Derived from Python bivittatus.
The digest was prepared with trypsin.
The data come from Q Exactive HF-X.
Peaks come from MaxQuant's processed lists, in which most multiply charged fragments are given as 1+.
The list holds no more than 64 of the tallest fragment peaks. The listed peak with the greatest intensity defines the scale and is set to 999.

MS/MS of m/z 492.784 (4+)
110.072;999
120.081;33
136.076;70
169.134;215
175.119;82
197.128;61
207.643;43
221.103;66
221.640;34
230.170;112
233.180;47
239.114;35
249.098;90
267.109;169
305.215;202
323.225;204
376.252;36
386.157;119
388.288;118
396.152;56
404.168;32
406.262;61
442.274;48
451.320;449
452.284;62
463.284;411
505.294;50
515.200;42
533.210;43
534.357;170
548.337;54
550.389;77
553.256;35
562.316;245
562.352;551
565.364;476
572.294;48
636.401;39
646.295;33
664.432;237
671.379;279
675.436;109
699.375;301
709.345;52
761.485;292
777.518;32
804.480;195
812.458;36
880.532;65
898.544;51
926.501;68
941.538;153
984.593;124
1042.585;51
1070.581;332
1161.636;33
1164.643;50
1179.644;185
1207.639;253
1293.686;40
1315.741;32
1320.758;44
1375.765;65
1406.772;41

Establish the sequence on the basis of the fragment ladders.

With m/z 492.784 and charge 4+, the precursor has a neutral mass of 1967.107 Da.

y ions read from the C-terminal end; the starting point is water plus a proton (19.018):
y1 451.320: +432.302 = K(+304.21)
y2 565.364: +114.044 = N
y3 664.432: +99.068 = V
y4 761.485: +97.053 = P
y5 898.544: +137.059 = H
y7 1164.643: +266.099 = maybe E + H; order not shown
y8 1293.686: +129.043 = E
y9 1406.772: +113.086 = L/I
The gap from the last y ion to the whole peptide (MH+) is 561.34, which corresponds to maybe A + W, or R + T, after taking off the terminal +304.21; order not shown

b ions in order from the N-terminus, measured from a proton (1.007):
b1 406.262: +405.255 = T with the terminal +304.21
b2 463.284: +57.022 = G
b3 562.352: +99.068 = V
b4 675.436: +113.084 = L/I
b5 804.480: +129.044 = E
b6 941.538: +137.058 = H
b7 1070.581: +129.043 = E
b8 1207.639: +137.058 = H

We match the spectrum to (+304.21)-TGVIEHEHPVNK(+304.21), calculated mass 1967.109 Da. The ladders do not distinguish L from I.

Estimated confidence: 99%
Peaks accounted for: y_1 (451.32); y_2 (565.36); y_3 (664.43); y_4 (761.49); y_5 (898.54); y_7 (1164.64); y_8 (1293.69); y_9 (1406.77); b_1 (406.26); b_2 (463.28); b_3 (562.35); b_4 (675.44); b_5 (804.48); b_6 (941.54); b_7 (1070.58); b_8 (1207.64); y_2-NH3 (548.34); y_6-H2O^2+ (505.29); a_3 (534.36); a_7 (1042.59); a_8 (1179.64); int(PV-CO) (169.13); int(PV) (197.13); int(EH-CO) (239.11); int(EH-H2O) (249.10); int(EH) (267.11); int(HEH-H2O) (386.16); int(EHE) (396.15); int(HEH) (404.17); int(EHEH) (533.21); Imm-H (110.07); tag ion (305.22)